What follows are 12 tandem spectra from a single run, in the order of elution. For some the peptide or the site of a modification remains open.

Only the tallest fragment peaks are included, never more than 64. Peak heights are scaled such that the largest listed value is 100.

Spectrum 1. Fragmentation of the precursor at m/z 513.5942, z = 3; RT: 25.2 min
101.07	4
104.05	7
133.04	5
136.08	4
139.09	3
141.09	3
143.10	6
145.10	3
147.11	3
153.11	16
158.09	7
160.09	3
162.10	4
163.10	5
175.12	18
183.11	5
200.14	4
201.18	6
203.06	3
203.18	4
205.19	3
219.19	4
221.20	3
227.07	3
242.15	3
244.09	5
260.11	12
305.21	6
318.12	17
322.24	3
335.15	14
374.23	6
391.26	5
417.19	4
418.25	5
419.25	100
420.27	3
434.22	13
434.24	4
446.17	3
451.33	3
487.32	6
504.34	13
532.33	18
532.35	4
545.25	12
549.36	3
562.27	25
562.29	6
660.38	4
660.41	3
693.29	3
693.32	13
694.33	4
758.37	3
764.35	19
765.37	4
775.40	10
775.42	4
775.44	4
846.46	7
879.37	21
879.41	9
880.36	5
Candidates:
  [+304.2054]-NLQDAMQVC[+57.0215]R | 0.99
PTMs: an iTRAQ 8-plex tag on the N-terminus and carbamidomethylation on C9
Mass error: -2.6 ppm
Matched intensity: 66%
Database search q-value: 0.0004
Matched peaks:
y1	175.12
y2	335.15
y3	434.22
y4	562.27
y5	693.32
y6	764.35
y7	879.37
b1	419.25
b2	532.33
b3	660.41
b4	775.42
b5	846.46
y1-17	158.09
y2-17	318.12
y3-17	417.19
y4-17	545.25
a1	391.26
a2	504.34
internal-LQ	242.15
internal-MQ	260.11
internal-QDAM	446.17
imm M	104.05
imm C(cam)	133.04
intact tag	305.21

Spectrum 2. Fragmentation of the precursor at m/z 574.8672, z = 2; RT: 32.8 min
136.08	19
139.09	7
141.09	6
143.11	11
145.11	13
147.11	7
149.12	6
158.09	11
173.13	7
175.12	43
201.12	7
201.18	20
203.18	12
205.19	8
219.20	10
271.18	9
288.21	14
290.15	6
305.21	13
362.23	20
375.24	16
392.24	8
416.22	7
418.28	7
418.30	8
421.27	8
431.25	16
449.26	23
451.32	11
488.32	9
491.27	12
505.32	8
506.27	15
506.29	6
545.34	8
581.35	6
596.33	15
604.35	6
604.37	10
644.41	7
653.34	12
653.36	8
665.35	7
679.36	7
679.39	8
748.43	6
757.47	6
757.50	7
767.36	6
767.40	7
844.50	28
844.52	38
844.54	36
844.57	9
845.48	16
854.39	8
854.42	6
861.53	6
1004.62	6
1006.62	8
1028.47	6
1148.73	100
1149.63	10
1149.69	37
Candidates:
  [+304.2054]-SLVSGLIR | 0.75
  [+304.2054]-LSVIGSIR | 0.15
The evidence is split between these peptides.
Matched peaks, assuming the first:
y1	175.12
y2	288.21
y5	545.34
y6	644.41
y7	757.50
b1	392.24
b2	505.32
b6	861.53
y1-17	158.09
y2-17	271.18
parent	1148.73
intact tag	305.21

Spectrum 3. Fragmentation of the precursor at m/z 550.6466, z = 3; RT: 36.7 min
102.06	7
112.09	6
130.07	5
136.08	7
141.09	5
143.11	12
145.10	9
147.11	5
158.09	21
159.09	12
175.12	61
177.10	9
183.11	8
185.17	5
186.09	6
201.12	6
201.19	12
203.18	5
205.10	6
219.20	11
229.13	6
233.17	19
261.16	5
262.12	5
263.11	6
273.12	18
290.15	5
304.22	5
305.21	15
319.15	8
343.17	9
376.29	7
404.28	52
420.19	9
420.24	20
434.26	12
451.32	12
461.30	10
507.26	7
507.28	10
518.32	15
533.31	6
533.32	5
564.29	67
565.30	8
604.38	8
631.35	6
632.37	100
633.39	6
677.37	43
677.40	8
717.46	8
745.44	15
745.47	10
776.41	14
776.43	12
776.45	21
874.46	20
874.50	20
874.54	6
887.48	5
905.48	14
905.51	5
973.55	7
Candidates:
  [+304.2054]-VGGNIEVLGFNAR | 0.99
PTMs: an iTRAQ 8-plex tag on the N-terminus
Mass error: -1.4 ppm
Matched intensity: 58%
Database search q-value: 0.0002
Matched peaks:
y1	175.12
y4	507.28
y5	564.29
y6	677.37
y7	776.43
y8	905.48
b1	404.28
b2	461.30
b3	518.32
b4	632.37
b5	745.44
b6	874.50
b7	973.55
y1-17	158.09
y2-17	229.13
y3-17	343.17
y8-18	887.48
a1	376.29
a5	717.46
internal-GF-28	177.10
internal-GF	205.10
internal-FN	262.12
intact tag	305.21

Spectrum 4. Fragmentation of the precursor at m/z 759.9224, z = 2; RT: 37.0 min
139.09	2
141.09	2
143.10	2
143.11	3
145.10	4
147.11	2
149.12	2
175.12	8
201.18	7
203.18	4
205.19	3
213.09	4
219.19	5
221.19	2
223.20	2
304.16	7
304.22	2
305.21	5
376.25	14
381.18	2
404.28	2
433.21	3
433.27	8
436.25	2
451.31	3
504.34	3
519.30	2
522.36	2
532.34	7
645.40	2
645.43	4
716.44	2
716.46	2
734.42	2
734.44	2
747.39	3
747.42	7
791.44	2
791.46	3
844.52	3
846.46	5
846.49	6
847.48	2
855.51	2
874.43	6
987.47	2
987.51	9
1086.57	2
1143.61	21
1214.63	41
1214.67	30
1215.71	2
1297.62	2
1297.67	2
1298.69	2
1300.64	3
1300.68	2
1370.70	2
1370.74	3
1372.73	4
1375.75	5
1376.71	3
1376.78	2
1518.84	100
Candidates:
  [+304.2054]-AGVLAQLEEER | 0.99
PTMs: an iTRAQ 8-plex tag on the N-terminus
Mass error: -3.5 ppm
Matched intensity: 49%
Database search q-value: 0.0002
Matched peaks:
y1	175.12
y2	304.16
y3	433.21
y7	874.43
y8	987.51
y9	1086.57
y10	1143.61
b1	376.25
b2	433.27
b3	532.34
b4	645.43
b5	716.46
b6	844.52
b9	1215.71
a3	504.34
parent	1518.84

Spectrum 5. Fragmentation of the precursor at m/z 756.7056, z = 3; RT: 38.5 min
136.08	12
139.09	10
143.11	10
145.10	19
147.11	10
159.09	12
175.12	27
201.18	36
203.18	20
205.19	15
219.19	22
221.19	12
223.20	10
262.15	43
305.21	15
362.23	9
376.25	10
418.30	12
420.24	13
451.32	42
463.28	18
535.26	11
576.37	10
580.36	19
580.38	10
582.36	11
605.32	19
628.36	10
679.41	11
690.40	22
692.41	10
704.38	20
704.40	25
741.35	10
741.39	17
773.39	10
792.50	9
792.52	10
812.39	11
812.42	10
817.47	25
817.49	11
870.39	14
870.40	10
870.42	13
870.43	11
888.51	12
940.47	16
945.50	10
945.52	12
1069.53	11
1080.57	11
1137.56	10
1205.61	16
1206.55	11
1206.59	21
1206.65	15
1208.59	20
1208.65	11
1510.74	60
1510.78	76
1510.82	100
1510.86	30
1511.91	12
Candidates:
  [+304.2054]-DYSAAQELMEDEMK[+304.2054] | 0.90
PTMs: an iTRAQ 8-plex tag on the N-terminus and an iTRAQ 8-plex tag on K14
Mass error: +1.7 ppm
Matched intensity: 13%
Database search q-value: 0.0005
Matched peaks:
y1	451.32
y2	582.36
b1	420.24
b4	741.39
b5	812.42
b6	940.47
b7	1069.53
imm Y	136.08
intact tag	305.21

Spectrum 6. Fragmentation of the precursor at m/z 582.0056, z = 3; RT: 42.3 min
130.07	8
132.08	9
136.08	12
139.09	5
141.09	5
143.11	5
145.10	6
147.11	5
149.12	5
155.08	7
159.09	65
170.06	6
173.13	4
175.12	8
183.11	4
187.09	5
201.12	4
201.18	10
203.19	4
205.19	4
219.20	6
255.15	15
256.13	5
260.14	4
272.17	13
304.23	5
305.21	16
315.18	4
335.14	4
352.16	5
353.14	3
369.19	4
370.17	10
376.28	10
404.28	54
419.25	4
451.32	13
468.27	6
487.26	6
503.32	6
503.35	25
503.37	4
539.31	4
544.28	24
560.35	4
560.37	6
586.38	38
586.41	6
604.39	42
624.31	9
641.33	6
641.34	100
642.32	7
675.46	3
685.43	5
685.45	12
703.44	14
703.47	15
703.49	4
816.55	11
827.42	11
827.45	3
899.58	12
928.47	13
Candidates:
  [+304.2054]-VVTVLTWPGTNPR | 0.99
PTMs: an iTRAQ 8-plex tag on the N-terminus
Mass error: -2.1 ppm
Matched intensity: 59%
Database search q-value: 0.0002
Matched peaks:
y1	175.12
y2	272.17
y4	487.26
y5	544.28
y6	641.33
y7	827.42
y8	928.47
b1	404.28
b2	503.35
b3	604.39
b4	703.47
b5	816.55
y2-17	255.15
y3-17	369.19
y6-17	624.31
b3-18	586.38
b4-18	685.45
b6-18	899.58
a1	376.28
internal-PG	155.08
internal-VT-28	173.13
internal-VT-18	183.11
internal-VT	201.12
internal-PGT	256.13
internal-PGTN	370.17
imm W	159.09
intact tag	305.21

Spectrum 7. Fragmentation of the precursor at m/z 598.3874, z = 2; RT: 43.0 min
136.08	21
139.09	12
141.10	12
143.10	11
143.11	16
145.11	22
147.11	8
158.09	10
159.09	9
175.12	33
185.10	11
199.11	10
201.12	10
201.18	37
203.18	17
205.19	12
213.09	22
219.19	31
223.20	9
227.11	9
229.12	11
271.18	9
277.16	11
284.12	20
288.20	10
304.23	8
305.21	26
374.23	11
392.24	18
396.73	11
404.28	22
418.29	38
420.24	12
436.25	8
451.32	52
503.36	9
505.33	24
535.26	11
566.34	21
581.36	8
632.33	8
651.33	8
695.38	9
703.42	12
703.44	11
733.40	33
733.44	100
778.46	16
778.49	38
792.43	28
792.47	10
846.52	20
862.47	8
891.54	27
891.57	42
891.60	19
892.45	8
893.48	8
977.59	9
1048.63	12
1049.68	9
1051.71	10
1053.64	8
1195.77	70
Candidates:
  [+304.2054]-IYLTLLR | 0.70
  [+304.2054]-LYITLIR | 0.10
  [+304.2054]-IYLTLIR | 0.10
I/L variants: identical fragment masses.
Matched peaks, assuming the first:
y1	175.12
y2	288.20
y6	778.49
b1	418.29
b2	581.36
y1-17	158.09
y2-17	271.18
parent	1195.77
imm Y	136.08
intact tag	305.21

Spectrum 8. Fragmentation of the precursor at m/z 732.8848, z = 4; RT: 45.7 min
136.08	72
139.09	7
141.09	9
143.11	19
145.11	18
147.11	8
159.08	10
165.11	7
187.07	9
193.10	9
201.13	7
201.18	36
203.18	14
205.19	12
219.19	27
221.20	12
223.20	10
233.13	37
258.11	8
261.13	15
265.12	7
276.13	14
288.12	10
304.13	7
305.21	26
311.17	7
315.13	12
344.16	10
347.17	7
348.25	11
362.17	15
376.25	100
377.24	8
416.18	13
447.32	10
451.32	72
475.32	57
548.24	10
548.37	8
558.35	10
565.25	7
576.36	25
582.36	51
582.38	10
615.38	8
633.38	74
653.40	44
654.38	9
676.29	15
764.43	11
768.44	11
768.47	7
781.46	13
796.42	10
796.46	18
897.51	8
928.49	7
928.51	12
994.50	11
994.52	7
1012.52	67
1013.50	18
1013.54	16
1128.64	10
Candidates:
  [+304.2054]-AVTGYTDPYTGEQISLFQAMK[+304.2054] | 0.99
PTMs: an iTRAQ 8-plex tag on the N-terminus and an iTRAQ 8-plex tag on K21
Mass error: -3.4 ppm
Matched intensity: 64%
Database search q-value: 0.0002
Matched peaks:
y1	451.32
y2	582.36
y3	653.40
y4	781.46
y5	928.51
y7	1128.64
b1	376.25
b2	475.32
b3	576.36
b4	633.38
b5	796.46
b6	897.51
b7	1012.52
y4-17	764.43
b3-18	558.35
b4-18	615.38
b7-18	994.52
a1	348.25
a2	447.32
a3	548.37
internal-GE	187.07
internal-EQ	258.11
internal-YT	265.12
internal-FQ	276.13
internal-TGE	288.12
internal-GEQ	315.13
internal-FQA	347.17
internal-TGEQ	416.18
internal-PYTGE	548.24
internal-PYTGEQ	676.29
imm Y	136.08

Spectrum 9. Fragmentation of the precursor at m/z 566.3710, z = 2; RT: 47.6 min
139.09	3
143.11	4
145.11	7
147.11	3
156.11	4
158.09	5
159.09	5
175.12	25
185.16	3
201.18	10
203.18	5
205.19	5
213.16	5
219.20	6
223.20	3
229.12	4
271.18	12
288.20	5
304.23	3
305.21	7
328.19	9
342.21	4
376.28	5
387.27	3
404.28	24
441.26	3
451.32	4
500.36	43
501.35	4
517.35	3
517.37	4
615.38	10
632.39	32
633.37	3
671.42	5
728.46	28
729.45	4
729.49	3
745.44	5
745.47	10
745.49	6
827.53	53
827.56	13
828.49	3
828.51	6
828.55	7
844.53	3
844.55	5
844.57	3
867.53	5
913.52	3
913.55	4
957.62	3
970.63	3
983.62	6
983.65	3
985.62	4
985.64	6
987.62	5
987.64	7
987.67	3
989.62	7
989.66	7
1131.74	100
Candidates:
  [+304.2054]-VLDLVLR | 0.99
PTMs: an iTRAQ 8-plex tag on the N-terminus
Mass error: -4.9 ppm
Matched intensity: 56%
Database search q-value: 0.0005
Matched peaks:
y1	175.12
y2	288.20
y3	387.27
y4	500.36
y5	615.38
y6	728.46
b1	404.28
b2	517.37
b3	632.39
b4	745.47
b5	844.55
b6	957.62
y1-17	158.09
y2-17	271.18
a1	376.28
parent	1131.74
internal-DLV	328.19
intact tag	305.21

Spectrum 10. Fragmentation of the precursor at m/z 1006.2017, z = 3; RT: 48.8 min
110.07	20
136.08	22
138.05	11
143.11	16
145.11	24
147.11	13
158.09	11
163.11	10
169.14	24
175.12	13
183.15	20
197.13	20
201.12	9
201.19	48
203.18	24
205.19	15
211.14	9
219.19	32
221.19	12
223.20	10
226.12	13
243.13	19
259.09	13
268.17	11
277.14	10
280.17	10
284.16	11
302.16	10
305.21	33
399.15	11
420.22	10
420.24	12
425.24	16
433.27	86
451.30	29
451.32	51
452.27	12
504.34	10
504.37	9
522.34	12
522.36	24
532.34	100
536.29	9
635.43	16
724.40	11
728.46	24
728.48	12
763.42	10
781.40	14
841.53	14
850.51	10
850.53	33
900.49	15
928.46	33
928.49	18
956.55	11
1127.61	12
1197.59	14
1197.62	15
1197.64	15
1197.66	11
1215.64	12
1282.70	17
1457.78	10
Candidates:
  [+304.2054]-QVPVLDDGSLEAFTDFQGGTLAK[+304.2054] | 0.90
PTMs: an iTRAQ 8-plex tag on the N-terminus and an iTRAQ 8-plex tag on K23
Mass error: -6.0 ppm
Matched intensity: 37%
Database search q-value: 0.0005
Matched peaks:
y1	451.32
y2	522.36
y3	635.43
y6	850.53
b1	433.27
b2	532.34
b4	728.46
b5	841.53
b9	1215.64
b11	1457.78
b9-18	1197.64
a2	504.34
internal-PVLD	425.24
intact tag	305.21

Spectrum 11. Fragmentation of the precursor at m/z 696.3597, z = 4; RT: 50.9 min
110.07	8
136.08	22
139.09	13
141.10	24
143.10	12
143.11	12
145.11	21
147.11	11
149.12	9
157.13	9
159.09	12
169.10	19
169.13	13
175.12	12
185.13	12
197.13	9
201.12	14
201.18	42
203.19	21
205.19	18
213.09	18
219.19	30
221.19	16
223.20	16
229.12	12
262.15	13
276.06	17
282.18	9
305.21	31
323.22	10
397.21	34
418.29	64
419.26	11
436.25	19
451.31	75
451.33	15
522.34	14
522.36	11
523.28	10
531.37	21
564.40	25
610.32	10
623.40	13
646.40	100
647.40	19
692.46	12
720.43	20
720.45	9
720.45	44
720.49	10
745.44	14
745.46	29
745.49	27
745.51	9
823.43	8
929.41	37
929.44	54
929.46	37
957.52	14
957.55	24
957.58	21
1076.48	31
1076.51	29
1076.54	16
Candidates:
  [+304.2054]-MSSFGDFIALSDIC[+57.0215]DVPTAK[+304.2054] | 0.90
PTMs: an iTRAQ 8-plex tag on the N-terminus, carbamidomethylation on C14 and an iTRAQ 8-plex tag on K20
Mass error: -2.9 ppm
Matched intensity: 22%
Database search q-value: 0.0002
Matched peaks:
y1	451.31
y2	522.36
y3	623.40
y4	720.45
b1	436.25
b2	523.28
b3	610.32
b6	929.44
b7	1076.51
intact tag	305.21

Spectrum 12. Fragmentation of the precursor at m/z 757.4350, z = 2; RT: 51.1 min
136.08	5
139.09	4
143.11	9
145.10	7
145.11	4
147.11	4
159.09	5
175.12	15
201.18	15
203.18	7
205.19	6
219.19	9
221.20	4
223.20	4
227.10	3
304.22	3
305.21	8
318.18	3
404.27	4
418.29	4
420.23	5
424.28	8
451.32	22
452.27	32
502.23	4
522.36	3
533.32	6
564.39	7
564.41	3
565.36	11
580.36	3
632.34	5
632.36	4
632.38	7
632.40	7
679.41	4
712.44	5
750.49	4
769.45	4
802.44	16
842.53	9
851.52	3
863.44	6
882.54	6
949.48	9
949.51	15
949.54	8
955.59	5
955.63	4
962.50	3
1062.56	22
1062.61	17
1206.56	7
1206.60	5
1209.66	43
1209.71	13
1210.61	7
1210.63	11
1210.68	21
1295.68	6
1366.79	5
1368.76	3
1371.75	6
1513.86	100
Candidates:
  [+304.2054]-FLFGLLNTER | 0.99
PTMs: an iTRAQ 8-plex tag on the N-terminus
Mass error: -3.5 ppm
Matched intensity: 41%
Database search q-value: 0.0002
Matched peaks:
y1	175.12
y5	632.34
y7	802.44
y8	949.51
y9	1062.61
b1	452.27
b2	565.36
b3	712.44
b4	769.45
b5	882.54
y4-17	502.23
a1	424.28
parent	1513.86
internal-LFG	318.18
intact tag	305.21

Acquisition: The sample comes from Felis catus. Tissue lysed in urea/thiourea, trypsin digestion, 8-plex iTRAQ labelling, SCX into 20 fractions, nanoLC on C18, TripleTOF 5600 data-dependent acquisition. Recorded for this sample: time: 7 days post-infection. Proteolytic enzyme: trypsin. Instrument used: TripleTOF 5600.